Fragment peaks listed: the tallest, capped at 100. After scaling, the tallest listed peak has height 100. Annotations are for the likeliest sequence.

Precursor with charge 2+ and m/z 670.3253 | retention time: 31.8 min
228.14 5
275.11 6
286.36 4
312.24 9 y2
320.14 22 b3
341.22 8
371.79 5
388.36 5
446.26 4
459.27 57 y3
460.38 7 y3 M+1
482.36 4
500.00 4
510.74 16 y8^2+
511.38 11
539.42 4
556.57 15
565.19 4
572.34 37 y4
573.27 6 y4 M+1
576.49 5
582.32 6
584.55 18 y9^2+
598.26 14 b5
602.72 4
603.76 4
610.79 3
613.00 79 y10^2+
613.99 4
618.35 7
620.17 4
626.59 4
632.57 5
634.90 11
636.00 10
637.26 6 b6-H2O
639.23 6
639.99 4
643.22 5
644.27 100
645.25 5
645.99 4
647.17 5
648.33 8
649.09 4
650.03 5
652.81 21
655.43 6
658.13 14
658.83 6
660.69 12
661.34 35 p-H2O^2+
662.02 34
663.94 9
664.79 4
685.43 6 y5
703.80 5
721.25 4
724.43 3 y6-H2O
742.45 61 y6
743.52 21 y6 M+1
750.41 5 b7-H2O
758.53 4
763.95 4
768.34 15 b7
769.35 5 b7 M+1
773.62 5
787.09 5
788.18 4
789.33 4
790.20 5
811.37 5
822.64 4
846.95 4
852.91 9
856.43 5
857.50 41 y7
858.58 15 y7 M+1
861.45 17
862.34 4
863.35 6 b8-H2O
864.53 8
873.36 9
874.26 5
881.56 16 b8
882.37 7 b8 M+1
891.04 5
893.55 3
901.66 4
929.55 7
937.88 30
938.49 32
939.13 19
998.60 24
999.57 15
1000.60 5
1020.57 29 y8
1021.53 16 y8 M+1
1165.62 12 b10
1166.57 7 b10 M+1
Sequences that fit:
#1 DGFYDGLIFHR, almost certain, 99%
Calculated mass: 1338.6357 Da
Cleavages seen: 10 of 10
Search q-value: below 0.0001
Observed mass: 1338.636 Da

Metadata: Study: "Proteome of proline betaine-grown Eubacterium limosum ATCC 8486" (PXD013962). This sample is of Eubacterium limosum origin. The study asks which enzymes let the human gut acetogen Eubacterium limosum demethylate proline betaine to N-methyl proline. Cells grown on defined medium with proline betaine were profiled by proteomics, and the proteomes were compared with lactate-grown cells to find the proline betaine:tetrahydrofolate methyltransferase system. The sample: strain: ATCC 8486; material: cells; medium: defined medium with 50 mM proline betaine; treatment: growth substrate proline betaine. The protease here was trypsin. Instrument used: Orbitrap Fusion. Fragment m/z values are accurate only to about 0.5.